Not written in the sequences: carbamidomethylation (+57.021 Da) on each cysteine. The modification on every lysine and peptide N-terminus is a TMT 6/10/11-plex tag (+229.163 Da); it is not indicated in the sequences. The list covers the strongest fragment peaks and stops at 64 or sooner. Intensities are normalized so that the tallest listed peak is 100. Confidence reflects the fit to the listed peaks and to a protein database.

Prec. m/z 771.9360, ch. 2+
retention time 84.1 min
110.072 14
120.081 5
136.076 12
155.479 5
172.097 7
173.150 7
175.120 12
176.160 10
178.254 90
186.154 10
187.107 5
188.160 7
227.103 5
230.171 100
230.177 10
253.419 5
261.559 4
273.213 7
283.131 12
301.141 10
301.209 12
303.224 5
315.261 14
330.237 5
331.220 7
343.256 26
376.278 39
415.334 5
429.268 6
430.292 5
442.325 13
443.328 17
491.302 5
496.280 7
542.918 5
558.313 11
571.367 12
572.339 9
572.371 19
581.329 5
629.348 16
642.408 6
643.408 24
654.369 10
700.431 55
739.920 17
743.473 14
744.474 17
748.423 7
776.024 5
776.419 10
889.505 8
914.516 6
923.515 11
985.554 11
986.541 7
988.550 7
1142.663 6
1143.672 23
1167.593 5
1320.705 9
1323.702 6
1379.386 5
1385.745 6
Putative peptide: AQEAFLYDK, 0.99
PTMs: only the fixed ones; Formula: C66[13C]8H113N13[15N]2O20; Calculated monoisotopic mass: 1541.8495 Da; Error: +5.1 ppm; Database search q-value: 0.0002; Protein's organism: Desulfitobacterium hafniense; Residues the ladder does not order: none
Marked peaks:
120.081,immonium F
136.076,immonium Y
230.171,tag ion
273.213,a(1)
301.209,b(1)
376.278,y(1)
429.268,b(2)
491.302,y(2)
558.313,b(3)
629.348,b(4)
654.369,y(3)
748.423,a(5)
776.419,b(5)
889.505,b(6)
914.516,y(5)
985.554,y(6)
1167.593,b(8)

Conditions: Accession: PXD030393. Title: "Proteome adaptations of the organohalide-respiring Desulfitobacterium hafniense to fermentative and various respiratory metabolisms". The sample was prepared from Desulfitobacterium hafniense DCB-2. Conditions of this sample: strain: DCB-2; material: cells; extract: OFF-Gel peptide fraction; fraction: 02. The peptides come from proteins digested with trypsin. Which instrument and fragmentation? Orbitrap Fusion Lumos and HCD.